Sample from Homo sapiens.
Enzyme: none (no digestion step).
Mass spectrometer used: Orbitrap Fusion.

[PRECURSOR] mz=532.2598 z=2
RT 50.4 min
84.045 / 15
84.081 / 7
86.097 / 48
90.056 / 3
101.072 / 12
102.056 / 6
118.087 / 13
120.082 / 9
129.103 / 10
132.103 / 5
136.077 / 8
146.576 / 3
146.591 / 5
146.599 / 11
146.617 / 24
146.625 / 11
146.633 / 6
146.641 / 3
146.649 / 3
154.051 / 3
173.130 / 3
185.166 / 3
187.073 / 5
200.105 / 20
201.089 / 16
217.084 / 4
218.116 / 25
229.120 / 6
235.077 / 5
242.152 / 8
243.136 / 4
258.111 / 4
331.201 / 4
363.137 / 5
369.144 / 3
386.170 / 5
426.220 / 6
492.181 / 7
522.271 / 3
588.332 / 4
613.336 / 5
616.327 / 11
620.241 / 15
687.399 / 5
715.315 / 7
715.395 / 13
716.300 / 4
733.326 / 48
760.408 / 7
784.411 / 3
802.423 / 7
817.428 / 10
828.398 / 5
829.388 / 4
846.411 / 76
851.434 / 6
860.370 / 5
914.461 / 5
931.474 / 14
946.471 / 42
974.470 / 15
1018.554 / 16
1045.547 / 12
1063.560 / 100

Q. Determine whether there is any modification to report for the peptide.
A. Reportable modification: yes; oxidation on M2.

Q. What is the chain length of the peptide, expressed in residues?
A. 9 residues.

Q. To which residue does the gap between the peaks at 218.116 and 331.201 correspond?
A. The residue mass of leucine or isoleucine (L/I) is 113.084, which matches the gap of 113.085.

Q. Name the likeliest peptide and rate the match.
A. SM(ox)QEQLIQA
Posterior probability: 0.99

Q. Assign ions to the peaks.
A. 84.05 [immonium E-H2O], 86.10 [immonium L/I], 90.06 [y1], 101.07 [immonium Q], 102.06 [immonium E], 200.11 [y2-H2O], 201.09 [y2-NH3], 218.12 [y2], 235.08 [b2], 331.20 [y3], 363.14 [b3], 386.17 [int(QEQ)], 492.18 [b4], 620.24 [b5], 715.32 [b6-H2O], 716.30 [b6-NH3], 733.33 [b6], 828.40 [b7-H2O], 829.39 [b7-NH3], 846.41 [b7], 946.47 [a8], 974.47 [b8]
Apparently also in the isolation window: RQPYAVSEL, charge 2, m/z 531.78; its peaks: 132.10 [y1], 616.33 [b5], 715.40 [b6], 802.42 [b7], 931.47 [b8]